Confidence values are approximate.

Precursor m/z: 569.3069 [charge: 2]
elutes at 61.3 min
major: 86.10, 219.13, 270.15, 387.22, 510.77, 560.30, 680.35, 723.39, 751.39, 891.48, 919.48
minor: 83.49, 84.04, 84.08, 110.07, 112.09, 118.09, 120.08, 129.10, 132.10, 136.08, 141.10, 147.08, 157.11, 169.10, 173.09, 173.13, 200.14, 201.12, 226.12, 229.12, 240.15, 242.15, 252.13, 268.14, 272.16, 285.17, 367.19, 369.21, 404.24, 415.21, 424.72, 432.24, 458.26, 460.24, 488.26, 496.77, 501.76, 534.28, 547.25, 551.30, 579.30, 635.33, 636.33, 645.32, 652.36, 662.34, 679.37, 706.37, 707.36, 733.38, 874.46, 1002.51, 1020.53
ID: RQFFTAPATV - 0.99
Elemental formula: C53H80N14O14
Precursor error: +1.2 ppm
Intensity explained: 82%
Bond coverage: 8 of 9
Protein: Transmembrane and ubiquitin-like domain-containing protein 2 (TMUB2, Q71RG4)
Position in protein: 293-302
Organism: Homo sapiens
Peak annotations: 84.04 immonium Q-NH3; 112.09 immonium R-NH3; 118.09 y1; 120.08 immonium F; 141.10 internal-AP-CO; 169.10 internal-AP; 173.09 internal-TA; 201.12 y2-H2O; 219.13 y2; 252.13 internal-TAP-H2O; 268.14 b2-NH3; 270.15 internal-TAP; 272.16 y3-H2O; 285.17 b2; 367.19 b6-H2O++; 369.21 y4-H2O; 387.22 y4; 404.24 a3; 415.21 b3-NH3; 424.72 b7++; 432.24 b3; 458.26 y5; 460.24 b8++; 501.76 b9-H2O++; 510.77 b9++; 560.30 precursor-H2O++; 579.30 b4; 652.36 a5; 662.34 b5-H2O; 680.35 b5; 723.39 a6; 733.38 b6-H2O; 751.39 b6; 891.48 a8; 919.48 b8; 1002.51 b9-H2O; 1020.53 b9

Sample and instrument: The sample was obtained from Homo sapiens. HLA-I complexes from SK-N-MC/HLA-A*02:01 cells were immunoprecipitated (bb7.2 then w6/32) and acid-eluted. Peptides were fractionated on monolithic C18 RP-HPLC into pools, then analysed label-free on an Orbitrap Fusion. Sample details: run type: fraction series; strain: SK-N-MC expressing HLA-A*02:01; material: cells; health: Ewing sarcoma; treatment: interferon gamma; dose: 100 IU/mL; time: 24 h; extract: HLA class I peptides (bb7.2 immunoprecipitation); fraction: 10. Undigested sample; no protease applied. Setup: Orbitrap Fusion, HCD.